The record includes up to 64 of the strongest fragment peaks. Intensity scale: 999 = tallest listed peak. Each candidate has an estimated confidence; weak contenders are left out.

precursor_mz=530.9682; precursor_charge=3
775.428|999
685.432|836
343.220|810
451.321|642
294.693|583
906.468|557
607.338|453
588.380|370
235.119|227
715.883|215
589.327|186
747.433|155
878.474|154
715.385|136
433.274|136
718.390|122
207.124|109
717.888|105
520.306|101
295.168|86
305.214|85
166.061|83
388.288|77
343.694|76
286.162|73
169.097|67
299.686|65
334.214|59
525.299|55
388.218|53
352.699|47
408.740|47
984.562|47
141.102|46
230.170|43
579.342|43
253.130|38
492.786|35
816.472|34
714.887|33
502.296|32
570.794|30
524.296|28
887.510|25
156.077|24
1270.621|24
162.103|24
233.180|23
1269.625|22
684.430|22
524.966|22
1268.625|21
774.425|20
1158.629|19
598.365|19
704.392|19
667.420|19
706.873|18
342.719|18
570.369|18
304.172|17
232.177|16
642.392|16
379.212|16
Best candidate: [+304.2071]-QSSPAMPHK[+304.2071], confident
Elemental formula: C57[13C]14H117N15[15N]4O19S; Intensity explained: 81%; Bond coverage: 8 of 8; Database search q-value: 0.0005; From protein: Traf2 and NCK-interacting protein kinase (Tnik, P83510); Residues: 517-525; Species: Mus musculus
Peak labels: 775.428: b5; 685.432: y3; 343.220: y3 2+; 451.321: y1; 294.693: y2 2+; 906.468: b6; 607.338: b3; 588.380: y2; 235.119: internal PH; 589.327: b3-H2O; 747.433: a5; 878.474: a6; 433.274: b1; 207.124: internal PH-CO; 520.306: b2; 305.214: tag ion; 169.097: internal PA; 525.299: precursor-NH3 3+; 408.740: y4 2+; 984.562: y6; 141.102: internal PA-CO; 579.342: a3; 492.786: y6 2+; 816.472: y4; 502.296: b2-H2O; 570.794: b8 2+; 887.510: y5; 524.966: precursor-H2O 3+; 1158.629: y8; 704.392: b4; 667.420: y3-H2O; 570.369: y2-H2O

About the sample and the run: Material from Mus musculus was analysed. The sample: extract: streptavidin-enriched biotinylated proteins; fraction: fraction 8. The digestion used trypsin. Ion dissociation was performed by HCD.